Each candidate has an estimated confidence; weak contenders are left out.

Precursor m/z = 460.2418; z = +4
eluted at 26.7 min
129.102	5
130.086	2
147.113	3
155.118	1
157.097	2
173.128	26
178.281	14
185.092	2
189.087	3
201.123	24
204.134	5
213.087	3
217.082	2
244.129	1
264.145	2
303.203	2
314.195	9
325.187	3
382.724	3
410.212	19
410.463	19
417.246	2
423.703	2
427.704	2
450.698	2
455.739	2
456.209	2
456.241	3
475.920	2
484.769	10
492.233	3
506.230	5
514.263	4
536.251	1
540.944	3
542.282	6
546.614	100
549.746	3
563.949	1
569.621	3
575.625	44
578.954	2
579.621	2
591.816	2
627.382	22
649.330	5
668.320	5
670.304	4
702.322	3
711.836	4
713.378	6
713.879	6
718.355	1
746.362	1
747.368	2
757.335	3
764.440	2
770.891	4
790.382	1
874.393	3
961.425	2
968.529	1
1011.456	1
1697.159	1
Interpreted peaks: y1 +K 147.11 | y2 +G 204.13 | y3 +V 303.20 | y4 +N 417.25 | y6 +PL 627.38 | y6^2 314.20 | y7 +H 764.44 | y7^2 382.72 | y9 +GF 968.53 | y9^2 484.77 | y10^2 +D 542.28 | y11^2 +V 591.82 | y12^2 +D 649.33 | y13^2 +K 713.38 | y13^3 475.92 | y14^2 +D 770.89 | y14^3 514.26 | y15^3 +P 546.61 | y15^4 410.21 | y16^3 +S 575.63 | b2 +IS 201.12 | y1-H2O 129.10 | y1-NH3 130.09 | a2 173.13 | precursor-H2O^4 455.74 | VG internal 157.10 | SP internal 185.09 | PD internal 213.09 | DK internal 244.13 | PLN internal 325.19 | PDKD internal 456.21 | PDKDVD internal 670.30 | y15^4 isotope 410.46 | y13^2 isotope 713.88
Best match: ISPDKDVDGFHPLNVGK [0.99]
Modified residues: none
Precursor mass error: +0.6 ppm
Bond coverage: 14 of 16
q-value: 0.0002
From protein: Bifunctional protein FolD (folD, P54382)
Protein positions: 113-129
Precursor neutral mass: 1836.938 Da
Order not shown by the fragments: G9-F10, P12-L13

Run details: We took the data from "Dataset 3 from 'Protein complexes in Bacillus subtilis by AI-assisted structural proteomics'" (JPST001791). Species of origin: Bacillus subtilis subsp. subtilis str. 168. Cells crosslinked in suspension with DSSO, lysed; soluble proteome fractionated by protein SEC into pools; tryptic digestion; crosslinked peptides enriched by SCX and separated by peptide SEC; Orbitrap Fusion Lumos or Q Exactive HF LC-MS/MS. Sample conditions: strain: 168; material: cells, soluble proteome; treatment: in-cell crosslinking with DSSO; extract: crosslinked peptides enriched by cation exchange and size exclusion chromatography. Digestion was done with trypsin. Data were collected on Orbitrap Fusion Lumos.